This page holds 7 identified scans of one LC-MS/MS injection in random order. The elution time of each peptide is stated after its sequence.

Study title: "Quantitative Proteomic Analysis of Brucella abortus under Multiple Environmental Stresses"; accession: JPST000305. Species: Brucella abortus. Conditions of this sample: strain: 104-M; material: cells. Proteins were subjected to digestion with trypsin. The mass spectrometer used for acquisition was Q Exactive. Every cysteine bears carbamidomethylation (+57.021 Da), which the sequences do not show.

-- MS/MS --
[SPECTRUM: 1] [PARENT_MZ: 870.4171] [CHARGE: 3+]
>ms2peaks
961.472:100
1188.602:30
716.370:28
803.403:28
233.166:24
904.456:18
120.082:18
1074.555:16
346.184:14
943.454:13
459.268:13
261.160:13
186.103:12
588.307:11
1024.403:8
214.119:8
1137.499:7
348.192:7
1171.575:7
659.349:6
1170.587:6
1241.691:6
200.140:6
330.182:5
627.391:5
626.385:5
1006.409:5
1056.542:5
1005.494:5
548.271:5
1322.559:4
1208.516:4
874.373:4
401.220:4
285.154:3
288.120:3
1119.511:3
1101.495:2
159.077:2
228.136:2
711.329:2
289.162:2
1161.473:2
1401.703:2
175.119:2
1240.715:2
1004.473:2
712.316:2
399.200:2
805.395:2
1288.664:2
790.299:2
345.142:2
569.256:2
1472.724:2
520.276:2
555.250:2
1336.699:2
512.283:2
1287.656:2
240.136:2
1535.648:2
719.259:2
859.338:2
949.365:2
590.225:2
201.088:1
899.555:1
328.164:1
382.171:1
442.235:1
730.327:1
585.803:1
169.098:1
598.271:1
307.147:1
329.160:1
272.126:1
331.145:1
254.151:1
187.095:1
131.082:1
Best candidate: FLSAEGSDCGIANVNIGTSGAEIGGGR - 0.99
Ions assigned: F immonium 120.082; int. SA-CO 131.082; int. SA 159.077; y(1) 175.119; int. NI-CO 200.140; int. AE 201.088; int. NV 214.119; int. NI 228.136; a(2) 233.166; b(2) 261.160; int. ANV 285.154; int. SAE 288.120; y(3) 289.162; int. NVN 328.164; y(4)-NH3 329.160; y(7)(2+) 330.182; int. CGI 331.145; int. SAEG 345.142; y(4) 346.184; b(3) 348.192; int. ANVN 399.200; b(4)-H2O 401.220; y(5)-NH3 442.235; y(5) 459.268; a(5) 520.276; b(5) 548.271; y(13)-H2O(2+) 585.803; y(6) 588.307; y(7) 659.349; y(8) 716.370; y(9) 803.403; y(10) 904.456; y(11)-H2O 943.454; b(9)-H2O 949.365; y(11) 961.472; b(10) 1024.403; y(12)-H2O 1056.542; y(12) 1074.555; b(11) 1137.499; y(13)-H2O 1170.587; y(13)-NH3 1171.575; y(13) 1188.602; b(12) 1208.516; y(14) 1287.656; y(14) 13C 1288.664; b(13) 1322.559; y(15) 1401.703
tR = 56.1 min

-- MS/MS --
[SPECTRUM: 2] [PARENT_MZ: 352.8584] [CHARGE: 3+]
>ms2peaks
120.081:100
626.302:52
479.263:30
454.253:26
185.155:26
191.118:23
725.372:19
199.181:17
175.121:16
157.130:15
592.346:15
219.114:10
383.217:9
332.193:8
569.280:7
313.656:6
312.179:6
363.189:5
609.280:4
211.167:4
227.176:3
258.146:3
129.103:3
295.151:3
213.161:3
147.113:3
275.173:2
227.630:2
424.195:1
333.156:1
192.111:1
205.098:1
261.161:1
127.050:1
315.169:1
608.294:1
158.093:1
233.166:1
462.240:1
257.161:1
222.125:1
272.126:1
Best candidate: FALVGDAAHR - 0.99
Ions assigned: F immonium 120.081; y(1)-NH3 158.093; y(1) 175.121; a(2) 191.118; y(3)(2+) 192.111; int. LV 213.161; b(2) 219.114; y(4)(2+) 227.630; int. VGD 272.126; y(2)-NH3 295.151; y(2) 312.179; y(6)(2+) 313.656; y(7)(2+) 363.189; y(3) 383.217; y(4) 454.253; y(5) 569.280; y(6)-H2O 608.294; y(6)-NH3 609.280; y(6) 626.302; y(7) 725.372
tR = 33.8 min

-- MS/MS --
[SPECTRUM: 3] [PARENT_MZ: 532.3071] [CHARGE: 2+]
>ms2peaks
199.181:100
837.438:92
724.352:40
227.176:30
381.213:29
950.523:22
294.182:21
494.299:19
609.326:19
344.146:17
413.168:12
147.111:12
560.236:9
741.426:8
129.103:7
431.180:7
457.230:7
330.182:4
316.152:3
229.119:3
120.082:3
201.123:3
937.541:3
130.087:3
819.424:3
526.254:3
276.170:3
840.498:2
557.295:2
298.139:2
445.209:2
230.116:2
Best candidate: LLIDDLSFK - 0.99
Ions assigned: F immonium 120.082; y(1)-H2O 129.103; y(1)-NH3 130.087; y(1) 147.111; a(2) 199.181; int. LS 201.123; b(2) 227.176; int. ID 229.119; y(2)-H2O 276.170; y(2) 294.182; int. DLS-H2O 298.139; int. DLS 316.152; int. IDD 344.146; y(3) 381.213; int. DDLS 431.180; int. LIDD 457.230; y(4) 494.299; y(5) 609.326; y(6) 724.352; y(7)-H2O 819.424; y(7) 837.438; y(8) 950.523
Likely co-fragmented peptide: TGAIVDVPVGPELLGR/3 at m/z 531.64, with b(3) 230.116; b(6) 557.295; y(7) 741.426; y(8) 840.498
tR = 64.3 min

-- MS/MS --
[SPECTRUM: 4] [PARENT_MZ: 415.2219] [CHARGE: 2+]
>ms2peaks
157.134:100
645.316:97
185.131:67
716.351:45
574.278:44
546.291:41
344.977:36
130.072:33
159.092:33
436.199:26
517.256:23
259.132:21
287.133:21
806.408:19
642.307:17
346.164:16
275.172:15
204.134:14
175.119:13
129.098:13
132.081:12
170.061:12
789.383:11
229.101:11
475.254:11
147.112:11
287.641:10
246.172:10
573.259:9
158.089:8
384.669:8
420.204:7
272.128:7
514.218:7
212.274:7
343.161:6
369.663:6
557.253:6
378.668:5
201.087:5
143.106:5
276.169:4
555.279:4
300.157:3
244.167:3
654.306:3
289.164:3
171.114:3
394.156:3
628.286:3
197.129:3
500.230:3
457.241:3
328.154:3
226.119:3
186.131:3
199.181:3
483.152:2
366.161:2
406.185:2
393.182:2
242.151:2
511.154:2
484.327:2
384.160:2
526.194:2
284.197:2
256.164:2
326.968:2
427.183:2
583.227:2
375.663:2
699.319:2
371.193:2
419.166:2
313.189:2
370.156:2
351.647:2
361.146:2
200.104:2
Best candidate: LAAGPMNR - 0.99
Ions assigned: a(2) 157.134; y(1) 175.119; b(2) 185.131; int. AAG 200.104; int. AGP 226.119; int. PM 229.101; b(3) 256.164; y(4)(2+) 259.132; y(5)(2+) 287.641; y(2) 289.164; b(4) 313.189; y(3) 420.204; y(4)-NH3 500.230; y(4) 517.256; y(5)-NH3 557.253; y(5) 574.278; y(6)-NH3 628.286; y(6) 645.316; y(7)-NH3 699.319; y(7) 716.351
Likely co-fragmented peptide: ALVAEAAGK/2 at m/z 415.24, with y(1) 147.112; y(2) 204.134; y(3) 275.172; b(3) 284.197; y(5) 475.254; y(6) 546.291
tR = 20.7 min

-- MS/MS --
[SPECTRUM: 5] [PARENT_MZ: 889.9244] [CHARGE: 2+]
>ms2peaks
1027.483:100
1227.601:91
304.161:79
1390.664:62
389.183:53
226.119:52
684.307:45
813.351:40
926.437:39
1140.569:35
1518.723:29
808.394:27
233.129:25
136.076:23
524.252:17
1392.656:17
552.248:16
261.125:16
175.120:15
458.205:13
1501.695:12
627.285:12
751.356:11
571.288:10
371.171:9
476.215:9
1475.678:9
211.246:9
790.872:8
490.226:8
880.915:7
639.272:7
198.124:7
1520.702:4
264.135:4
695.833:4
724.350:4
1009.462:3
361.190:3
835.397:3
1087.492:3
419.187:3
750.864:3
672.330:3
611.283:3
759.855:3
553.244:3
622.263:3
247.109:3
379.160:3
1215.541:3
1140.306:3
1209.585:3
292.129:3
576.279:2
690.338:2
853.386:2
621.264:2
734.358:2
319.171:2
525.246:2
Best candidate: YPQYSITIEGHADER - 0.99
Ions assigned: Y immonium 136.076; y(1) 175.120; int. PQ-CO 198.124; int. PQ 226.119; a(2) 233.129; b(2) 261.125; int. QY-CO 264.135; int. QY 292.129; y(2) 304.161; a(3) 361.190; b(3)-H2O 371.171; int. QYS 379.160; b(3) 389.183; y(3) 419.187; int. PQYS 476.215; y(4) 490.226; a(4) 524.252; b(4) 552.248; a(5) 611.283; b(5)-H2O 621.264; y(5) 627.285; b(5) 639.272; y(6) 684.307; y(12)(2+) 695.833; b(6)-H2O 734.358; y(13)-H2O(2+) 750.864; y(13)-NH3(2+) 751.356; y(13)(2+) 759.855; y(14)(2+) 808.394; y(7) 813.351; b(7)-H2O 835.397; precursor-H2O(2+) 880.915; y(8) 926.437; y(9)-H2O 1009.462; y(9) 1027.483; y(10) 1140.569; y(11)-H2O 1209.585; y(11) 1227.601; y(12) 1390.664; b(13) 1475.678; y(13)-NH3 1501.695; y(13) 1518.723
tR = 42.2 min

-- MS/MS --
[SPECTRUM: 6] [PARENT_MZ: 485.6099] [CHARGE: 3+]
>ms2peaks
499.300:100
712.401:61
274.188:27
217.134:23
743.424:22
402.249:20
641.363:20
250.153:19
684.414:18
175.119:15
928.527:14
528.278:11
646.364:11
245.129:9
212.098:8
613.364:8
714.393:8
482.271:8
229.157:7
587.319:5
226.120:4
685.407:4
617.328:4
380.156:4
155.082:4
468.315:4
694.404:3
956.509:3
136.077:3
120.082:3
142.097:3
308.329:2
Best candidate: ERELLAPFPGAVR - 0.99
Ions assigned: F immonium 120.082; int. PG 155.082; y(1) 175.119; int. PF-CO 217.134; int. PGA 226.120; int. PF 245.129; y(5)(2+) 250.153; y(2) 274.188; y(4) 402.249; y(5)-NH3 482.271; y(5) 499.300; b(4) 528.278; a(5) 613.364; b(5) 641.363; y(6) 646.364; b(6) 712.401; y(7) 743.424
tR = 50.0 min

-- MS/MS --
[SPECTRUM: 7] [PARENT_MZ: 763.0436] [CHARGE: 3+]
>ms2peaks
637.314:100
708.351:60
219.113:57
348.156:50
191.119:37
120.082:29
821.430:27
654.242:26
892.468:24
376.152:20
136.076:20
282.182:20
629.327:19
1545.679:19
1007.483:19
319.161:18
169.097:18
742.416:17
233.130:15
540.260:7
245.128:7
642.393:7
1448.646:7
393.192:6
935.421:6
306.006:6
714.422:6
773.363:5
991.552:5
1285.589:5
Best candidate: AFELPALPYDYDALAPFMSR - 0.99
Ions assigned: F immonium 120.082; Y immonium 136.076; int. PA 169.097; a(2) 191.119; b(2) 219.113; y(2)-NH3 245.128; int. LPA 282.182; y(5)(2+) 319.161; b(3) 348.156; int. PYD 376.152; y(3) 393.192; y(4) 540.260; b(6) 629.327; y(5) 637.314; int. PYDYD 654.242; y(6) 708.351; a(7) 714.422; b(7) 742.416; y(13)(2+) 773.363; y(7) 821.430; y(8) 892.468; y(9) 1007.483; y(11) 1285.589; y(12) 1448.646; y(13) 1545.679
tR = 80.5 min